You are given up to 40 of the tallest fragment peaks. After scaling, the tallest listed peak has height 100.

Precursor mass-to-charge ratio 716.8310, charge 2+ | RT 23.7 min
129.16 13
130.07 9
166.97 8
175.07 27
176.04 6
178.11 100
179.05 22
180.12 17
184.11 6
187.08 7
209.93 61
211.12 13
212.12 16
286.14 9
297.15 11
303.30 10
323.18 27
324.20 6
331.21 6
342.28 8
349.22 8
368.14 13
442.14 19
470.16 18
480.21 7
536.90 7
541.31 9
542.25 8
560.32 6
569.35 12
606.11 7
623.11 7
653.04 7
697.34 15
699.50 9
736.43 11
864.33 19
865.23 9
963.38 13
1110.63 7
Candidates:
- GAH(+57.02)FVQLC(+57.02)C(+57.02)QR, probability 85%
- (+57.02)-GAHFVQLC(+57.02)C(+57.02)QR, probability 5%
Modified residues: carbamidomethylation on H3, carbamidomethylation on C8 and carbamidomethylation on C9; Calculated monoisotopic mass: 1431.6500 Da; Mass error: -1.8 ppm; Matched intensity: 42%; Backbone bonds with an ion: 8 of 10; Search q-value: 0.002; Protein match: Methylcrotonoyl-CoA carboxylase beta chain, mitochondrial (Mccc2, Q5XIT9); Order not fixed by the main ion series: G1-A2
Assigned peaks for the leading candidate: b2 at 129.16, y1 at 175.07, y2-NH3 at 286.14, y2 at 303.30, b3 at 323.18, b6++ at 349.22, a4 at 442.14, b4 at 470.16, a5 at 541.31, b5 at 569.35, y4-NH3 at 606.11, y4 at 623.11, y9++ at 653.04, b6 at 697.34, y5 at 736.43, y6 at 864.33, y6 13C at 865.23, y7 at 963.38, y8 at 1110.63

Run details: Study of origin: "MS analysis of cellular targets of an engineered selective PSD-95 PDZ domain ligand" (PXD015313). The sample analysed here came from Rattus norvegicus. Streptavidin pull-down of biotinylated baits from rat brain RIPA lysate; SDS-PAGE, in-gel trypsin digestion; nanoLC C18 (50 cm) 105 min gradient; Orbitrap Fusion Lumos, positive DDA, HCD, ion trap MS/MS. Recorded for this sample: strain: Sprague-Dawley; material: brain lysate pull-down; extract: streptavidin pull-down, in-gel tryptic digest. The proteins were cleaved with trypsin. Note that the data were acquired on Orbitrap Fusion Lumos with HCD fragmentation. Low-resolution MS/MS; allow 0.5 m/z on fragment masses.